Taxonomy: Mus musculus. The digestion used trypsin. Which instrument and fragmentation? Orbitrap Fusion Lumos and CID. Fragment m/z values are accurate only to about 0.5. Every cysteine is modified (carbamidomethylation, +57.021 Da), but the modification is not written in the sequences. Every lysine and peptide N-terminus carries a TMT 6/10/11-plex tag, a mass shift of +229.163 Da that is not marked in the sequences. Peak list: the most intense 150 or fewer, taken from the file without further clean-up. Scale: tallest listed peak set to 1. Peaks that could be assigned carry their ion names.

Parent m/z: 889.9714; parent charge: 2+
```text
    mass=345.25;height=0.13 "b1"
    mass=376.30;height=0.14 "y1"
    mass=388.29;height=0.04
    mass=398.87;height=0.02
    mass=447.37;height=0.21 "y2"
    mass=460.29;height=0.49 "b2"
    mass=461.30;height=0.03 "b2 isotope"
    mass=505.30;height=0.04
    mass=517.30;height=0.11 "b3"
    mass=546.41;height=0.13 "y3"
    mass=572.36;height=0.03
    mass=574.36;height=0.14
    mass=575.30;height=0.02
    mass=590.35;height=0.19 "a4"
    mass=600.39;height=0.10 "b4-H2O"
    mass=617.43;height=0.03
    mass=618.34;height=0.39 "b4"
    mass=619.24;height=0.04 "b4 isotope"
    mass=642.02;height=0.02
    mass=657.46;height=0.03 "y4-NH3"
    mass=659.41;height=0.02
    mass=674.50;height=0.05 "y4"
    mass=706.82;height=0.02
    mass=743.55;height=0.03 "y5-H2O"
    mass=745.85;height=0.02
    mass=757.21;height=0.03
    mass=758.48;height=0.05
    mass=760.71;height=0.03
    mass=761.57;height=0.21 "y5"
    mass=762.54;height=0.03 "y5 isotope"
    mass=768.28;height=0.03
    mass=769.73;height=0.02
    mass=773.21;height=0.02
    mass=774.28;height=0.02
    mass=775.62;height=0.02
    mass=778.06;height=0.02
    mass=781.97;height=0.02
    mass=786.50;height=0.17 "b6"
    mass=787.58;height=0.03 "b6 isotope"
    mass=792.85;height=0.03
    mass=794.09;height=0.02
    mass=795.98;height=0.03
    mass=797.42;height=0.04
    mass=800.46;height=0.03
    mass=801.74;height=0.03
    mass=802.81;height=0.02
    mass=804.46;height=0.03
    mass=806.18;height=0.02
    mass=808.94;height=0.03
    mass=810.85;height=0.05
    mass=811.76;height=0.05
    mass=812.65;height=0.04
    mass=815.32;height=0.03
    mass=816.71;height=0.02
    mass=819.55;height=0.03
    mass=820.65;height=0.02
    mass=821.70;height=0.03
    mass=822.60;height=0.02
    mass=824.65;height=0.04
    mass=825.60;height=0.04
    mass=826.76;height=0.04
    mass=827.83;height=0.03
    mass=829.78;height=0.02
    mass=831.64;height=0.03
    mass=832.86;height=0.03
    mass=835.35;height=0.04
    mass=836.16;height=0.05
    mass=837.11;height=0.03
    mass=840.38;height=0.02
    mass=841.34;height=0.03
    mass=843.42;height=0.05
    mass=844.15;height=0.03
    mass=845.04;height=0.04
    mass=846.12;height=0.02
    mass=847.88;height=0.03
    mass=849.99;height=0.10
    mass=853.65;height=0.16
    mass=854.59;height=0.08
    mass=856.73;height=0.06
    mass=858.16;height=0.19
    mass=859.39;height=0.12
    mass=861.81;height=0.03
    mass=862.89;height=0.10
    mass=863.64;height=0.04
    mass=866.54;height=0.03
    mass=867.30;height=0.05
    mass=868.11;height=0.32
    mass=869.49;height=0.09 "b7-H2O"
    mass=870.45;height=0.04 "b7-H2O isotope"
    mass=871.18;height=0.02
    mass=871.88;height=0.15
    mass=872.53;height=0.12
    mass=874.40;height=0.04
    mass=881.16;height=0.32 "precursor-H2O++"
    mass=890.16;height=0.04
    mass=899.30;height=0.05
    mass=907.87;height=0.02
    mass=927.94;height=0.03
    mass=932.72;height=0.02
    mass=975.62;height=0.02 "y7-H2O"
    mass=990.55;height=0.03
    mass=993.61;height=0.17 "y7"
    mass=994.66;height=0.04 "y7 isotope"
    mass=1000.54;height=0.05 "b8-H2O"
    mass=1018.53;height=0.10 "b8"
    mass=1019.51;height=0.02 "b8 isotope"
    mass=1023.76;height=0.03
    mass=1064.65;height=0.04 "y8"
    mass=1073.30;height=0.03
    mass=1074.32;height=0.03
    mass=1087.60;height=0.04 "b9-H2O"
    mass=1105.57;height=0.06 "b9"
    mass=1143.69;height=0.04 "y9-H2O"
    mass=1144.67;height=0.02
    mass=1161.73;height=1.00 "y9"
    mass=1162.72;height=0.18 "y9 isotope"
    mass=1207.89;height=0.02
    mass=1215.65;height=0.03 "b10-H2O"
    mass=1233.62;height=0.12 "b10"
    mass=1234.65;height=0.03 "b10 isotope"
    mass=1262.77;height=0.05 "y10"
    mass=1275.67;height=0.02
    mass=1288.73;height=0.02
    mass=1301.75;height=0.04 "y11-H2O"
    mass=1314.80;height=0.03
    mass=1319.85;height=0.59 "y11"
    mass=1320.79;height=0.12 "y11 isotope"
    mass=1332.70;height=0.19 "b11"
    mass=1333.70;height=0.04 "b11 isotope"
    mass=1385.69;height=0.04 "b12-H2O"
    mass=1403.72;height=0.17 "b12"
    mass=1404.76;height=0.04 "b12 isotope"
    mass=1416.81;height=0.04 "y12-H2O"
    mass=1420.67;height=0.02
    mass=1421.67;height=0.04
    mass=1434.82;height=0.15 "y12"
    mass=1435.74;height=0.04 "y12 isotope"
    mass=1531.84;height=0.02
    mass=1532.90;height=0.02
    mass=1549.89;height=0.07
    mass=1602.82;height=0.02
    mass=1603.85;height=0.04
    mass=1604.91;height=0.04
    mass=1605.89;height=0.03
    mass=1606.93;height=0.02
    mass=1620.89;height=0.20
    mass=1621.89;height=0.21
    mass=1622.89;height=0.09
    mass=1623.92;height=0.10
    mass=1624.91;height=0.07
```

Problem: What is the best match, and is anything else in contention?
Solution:
- DDGTPATMSQVAK, probability 99%

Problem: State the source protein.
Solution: Cytochrome c1, heme protein, mitochondrial (Cyc1, Q9D0M3), residues 256 to 268.

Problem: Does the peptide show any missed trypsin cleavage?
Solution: No missed cleavages.

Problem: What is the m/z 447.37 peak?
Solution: The annotation at m/z 447.37 is y2, which stands for the last 2 residues (AK), charge 1+.